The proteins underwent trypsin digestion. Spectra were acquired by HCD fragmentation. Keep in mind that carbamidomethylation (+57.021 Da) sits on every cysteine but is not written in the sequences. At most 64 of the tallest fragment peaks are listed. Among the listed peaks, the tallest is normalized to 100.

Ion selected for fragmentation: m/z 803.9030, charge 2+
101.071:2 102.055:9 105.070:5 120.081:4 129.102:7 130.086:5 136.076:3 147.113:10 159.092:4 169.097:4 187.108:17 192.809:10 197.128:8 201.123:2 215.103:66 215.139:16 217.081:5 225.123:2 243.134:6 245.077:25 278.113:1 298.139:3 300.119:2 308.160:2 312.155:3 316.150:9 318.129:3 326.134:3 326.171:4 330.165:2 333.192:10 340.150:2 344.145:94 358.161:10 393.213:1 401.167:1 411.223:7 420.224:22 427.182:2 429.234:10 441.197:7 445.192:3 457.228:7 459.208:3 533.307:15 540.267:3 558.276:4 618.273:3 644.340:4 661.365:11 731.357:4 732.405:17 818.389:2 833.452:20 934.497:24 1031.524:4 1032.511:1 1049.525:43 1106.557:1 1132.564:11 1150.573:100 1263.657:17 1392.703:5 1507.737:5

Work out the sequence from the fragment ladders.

The precursor m/z of 803.9030 at charge 2+ translates to a neutral mass of 1605.791 Da.

y series, read from the C-terminus, beginning at water plus a proton (19.018):
y1 147.113: +128.095 = K
y2 333.192: +186.079 = W
y3 420.224: +87.032 = S
y4 533.307: +113.083 = L/I
y5 661.365: +128.058 = Q
y6 732.405: +71.040 = A
y7 833.452: +101.047 = T
y8 934.497: +101.045 = T
y9 1049.525: +115.028 = D
y10 1150.573: +101.048 = T
y11 1263.657: +113.084 = L/I
y12 1392.703: +129.046 = E
y13 1507.737: +115.034 = D
Going from the last y ion to the whole peptide (MH+): 99.06 = V

From a start of one proton (1.007), the b ions read from the N-terminal end:
b2 215.103: +214.096 = a gap consistent with D + V
b3 344.145: +129.042 = E
b4 457.228: +113.083 = L/I
b5 558.276: +101.048 = T

With a calculated mass of 1605.789 Da, VDEITDTTAQLSWK is the matched peptide. The masses do not tell L from I, so that choice is not read from the ladders.

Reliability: confident, 99%
Fragment ions:
ion	m/z
y_1	147.113
y_2	333.192
y_3	420.224
y_4	533.307
y_5	661.365
y_6	732.405
y_7	833.452
y_8	934.497
y_9	1049.525
y_10	1150.573
y_11	1263.657
y_12	1392.703
y_13	1507.737
b_2	215.103
b_3	344.145
b_4	457.228
b_5	558.276
y_1-H2O	129.102
y_1-NH3	130.086
y_5-NH3	644.340
y_9-H2O	1031.524
y_10-H2O	1132.564
b_3-H2O	326.134
b_5-H2O	540.267
a_2	187.108
a_3	316.150
a_4	429.234
internal IT-H2O	197.128
internal LS	201.123
internal IT	215.139
internal TD	217.081
internal EI-H2O	225.123
internal EI	243.134
internal DE	245.077
internal TDT-H2O	300.119
internal ITD-H2O	312.155
internal TDT	318.129
internal ITD	330.165
internal DEI-H2O	340.150
internal DEI	358.161
internal DEIT	459.208
imm(Q)	101.071
imm(E)	102.055
imm(W)	159.092